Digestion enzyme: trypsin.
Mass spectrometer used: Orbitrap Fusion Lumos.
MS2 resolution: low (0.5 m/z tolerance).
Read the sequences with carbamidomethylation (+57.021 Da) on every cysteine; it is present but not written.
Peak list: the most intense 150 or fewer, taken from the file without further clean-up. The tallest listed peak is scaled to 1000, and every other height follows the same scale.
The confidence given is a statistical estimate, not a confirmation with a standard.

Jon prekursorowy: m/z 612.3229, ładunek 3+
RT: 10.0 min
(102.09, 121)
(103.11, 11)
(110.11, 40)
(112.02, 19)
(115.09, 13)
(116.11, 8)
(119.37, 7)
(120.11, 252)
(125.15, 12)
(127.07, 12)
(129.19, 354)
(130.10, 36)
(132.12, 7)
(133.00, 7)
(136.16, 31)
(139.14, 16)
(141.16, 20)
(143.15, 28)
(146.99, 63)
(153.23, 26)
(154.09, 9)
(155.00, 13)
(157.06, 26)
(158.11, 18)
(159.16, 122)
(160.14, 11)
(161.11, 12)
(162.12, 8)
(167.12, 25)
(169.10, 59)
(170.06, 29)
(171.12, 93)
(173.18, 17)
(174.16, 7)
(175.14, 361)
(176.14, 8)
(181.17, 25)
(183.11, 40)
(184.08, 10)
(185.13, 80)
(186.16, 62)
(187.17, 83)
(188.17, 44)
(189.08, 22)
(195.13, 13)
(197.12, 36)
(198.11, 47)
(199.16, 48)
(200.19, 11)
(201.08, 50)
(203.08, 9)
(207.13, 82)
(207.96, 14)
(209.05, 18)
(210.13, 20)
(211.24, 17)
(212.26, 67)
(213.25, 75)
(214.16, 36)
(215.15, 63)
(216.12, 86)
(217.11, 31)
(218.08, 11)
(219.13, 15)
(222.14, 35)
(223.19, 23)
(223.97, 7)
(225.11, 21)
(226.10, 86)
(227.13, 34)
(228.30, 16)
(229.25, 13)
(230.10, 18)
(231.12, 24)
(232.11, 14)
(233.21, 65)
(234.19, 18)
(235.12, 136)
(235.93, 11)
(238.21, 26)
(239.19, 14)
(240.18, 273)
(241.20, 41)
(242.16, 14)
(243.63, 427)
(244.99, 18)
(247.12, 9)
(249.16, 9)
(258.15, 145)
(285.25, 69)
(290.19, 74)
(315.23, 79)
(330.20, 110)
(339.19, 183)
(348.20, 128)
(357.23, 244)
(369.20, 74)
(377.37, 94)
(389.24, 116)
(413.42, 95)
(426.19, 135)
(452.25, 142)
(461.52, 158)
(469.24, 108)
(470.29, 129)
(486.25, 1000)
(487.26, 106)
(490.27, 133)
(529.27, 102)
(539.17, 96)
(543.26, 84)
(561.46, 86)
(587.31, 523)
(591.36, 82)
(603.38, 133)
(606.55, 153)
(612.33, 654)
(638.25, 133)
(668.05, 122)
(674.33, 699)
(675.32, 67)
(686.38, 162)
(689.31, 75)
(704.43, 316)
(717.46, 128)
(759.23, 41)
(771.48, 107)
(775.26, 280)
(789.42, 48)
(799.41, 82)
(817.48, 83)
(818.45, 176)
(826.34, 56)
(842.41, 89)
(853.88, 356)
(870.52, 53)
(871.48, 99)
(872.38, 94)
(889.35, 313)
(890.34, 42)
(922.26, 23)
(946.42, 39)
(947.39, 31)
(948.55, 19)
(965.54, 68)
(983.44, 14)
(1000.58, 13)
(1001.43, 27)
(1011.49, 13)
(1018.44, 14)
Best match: EKVISFIENTSTPVDR
Probability correct: 99%
Other contenders: -
Calculated monoisotopic mass: 1833.9472 Da | Mass error: -0.2 ppm | Cleavages seen: 14 of 15 | Precursor neutral mass: 1833.947 Da
Ion assignments: 102.09 a1, 120.11 imm. F, 157.06 y1-H2O, 175.14 y1, 240.18 b2-H2O, 243.63 y4++, 258.15 b2, 290.19 y2, 339.19 b3-H2O, 357.23 b3, 389.24 y3, 452.25 b4-H2O, 469.24 y4-NH3, 470.29 b4, 486.25 y4, 487.26 y4 isotope, 587.31 y5, 606.55 prec-H2O+++, 674.33 y6, 686.38 b6-H2O, 704.43 b6, 775.26 y7, 799.41 b7-H2O, 817.48 b7, 853.88 y15++, 889.35 y8, 890.34 y8 isotope